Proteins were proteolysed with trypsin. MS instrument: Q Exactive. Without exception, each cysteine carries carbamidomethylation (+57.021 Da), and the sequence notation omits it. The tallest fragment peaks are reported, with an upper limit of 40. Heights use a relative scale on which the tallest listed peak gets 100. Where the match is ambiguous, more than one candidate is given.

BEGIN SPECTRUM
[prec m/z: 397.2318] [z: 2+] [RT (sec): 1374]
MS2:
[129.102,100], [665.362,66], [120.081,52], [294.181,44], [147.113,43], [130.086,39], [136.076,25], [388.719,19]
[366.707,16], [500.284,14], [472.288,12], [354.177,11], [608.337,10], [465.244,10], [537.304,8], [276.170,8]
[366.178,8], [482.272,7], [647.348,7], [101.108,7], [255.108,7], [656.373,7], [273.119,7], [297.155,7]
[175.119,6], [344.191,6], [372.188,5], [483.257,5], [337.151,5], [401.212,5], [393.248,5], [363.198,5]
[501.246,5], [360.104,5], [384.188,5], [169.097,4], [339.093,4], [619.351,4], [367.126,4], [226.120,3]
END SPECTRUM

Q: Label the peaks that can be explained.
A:
| m/z | ion |
|---|---|
| 101.11 | a1 |
| 120.08 | imm F |
| 129.10 | y1-H2O |
| 130.09 | y1-NH3 |
| 147.11 | y1 |
| 169.10 | b2-NH3 |
| 273.12 | internal-GAGS |
| 276.17 | y2-H2O |
| 294.18 | y2 |
| 297.16 | b4-NH3 |
| 384.19 | b5-NH3 |
| 388.72 | precursor-NH3²⁺ |
| 393.25 | y3 |
| 401.21 | b5 |
| 472.29 | a6 |
| 482.27 | b6-H2O |
| 483.26 | b6-NH3 |
| 500.28 | b6 |
| 537.30 | y5 |
| 608.34 | y6 |
| 619.35 | a7 |
| 647.35 | b7 |
| 665.36 | y7 |

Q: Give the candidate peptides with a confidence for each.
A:
#1 KGAGSVFK: 99%